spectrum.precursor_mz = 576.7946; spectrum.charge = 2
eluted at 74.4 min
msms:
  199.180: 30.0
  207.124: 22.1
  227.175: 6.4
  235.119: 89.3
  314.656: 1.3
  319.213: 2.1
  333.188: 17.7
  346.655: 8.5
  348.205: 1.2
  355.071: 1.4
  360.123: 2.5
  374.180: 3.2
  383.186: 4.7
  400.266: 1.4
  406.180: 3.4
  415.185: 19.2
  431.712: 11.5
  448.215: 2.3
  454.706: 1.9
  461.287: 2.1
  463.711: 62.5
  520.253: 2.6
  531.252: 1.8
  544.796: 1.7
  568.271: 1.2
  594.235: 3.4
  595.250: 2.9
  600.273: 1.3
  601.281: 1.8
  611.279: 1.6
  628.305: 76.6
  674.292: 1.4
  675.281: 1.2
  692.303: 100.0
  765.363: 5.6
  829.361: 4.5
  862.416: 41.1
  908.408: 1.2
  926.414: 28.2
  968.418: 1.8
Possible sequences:
  LIPHPM(+15.99)DTGR, very strong
Elemental formula: C49H81N15O15S; Error: -0.9 ppm; Share of listed intensity explained: 97%; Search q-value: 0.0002; Observed mass: 1151.575 Da; Cleavage: one end was not made by the enzyme; Residues the ladder does not order: T8-R10
Peak labels: 333.19 (y3); 448.22 (y4); 595.25 (y5); 692.30 (y6); 346.66 (y6 2+); 829.36 (y7); 415.19 (y7 2+); 926.41 (y8); 463.71 (y8 2+); 520.25 (y9 2+); 227.18 (b2); 461.29 (b4); 531.25 (y5-CH4SO); 628.31 (y6-CH4SO); 674.29 (y6-H2O); 675.28 (y6-NH3); 314.66 (y6-CH4SO 2+); 765.36 (y7-CH4SO); 383.19 (y7-CH4SO 2+); 406.18 (y7-H2O 2+); 862.42 (y8-CH4SO); 908.41 (y8-H2O); 431.71 (y8-CH4SO 2+); 454.71 (y8-H2O 2+); 199.18 (a2); 544.80 (parent-CH4SO 2+); 207.12 (int PH-CO); 235.12 (int PH); 348.21 (int IPH); 360.12 (int PM(+15.99)D); 594.24 (int PHPM(+15.99)D)

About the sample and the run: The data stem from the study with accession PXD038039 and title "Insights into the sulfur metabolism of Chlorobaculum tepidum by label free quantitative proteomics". This one is from Chlorobaculum tepidum TLS. Recorded for this sample: material: whole cell lysate; time: 40 hours post incubation. The enzyme used for digestion was trypsin. Which fragmentation method? HCD.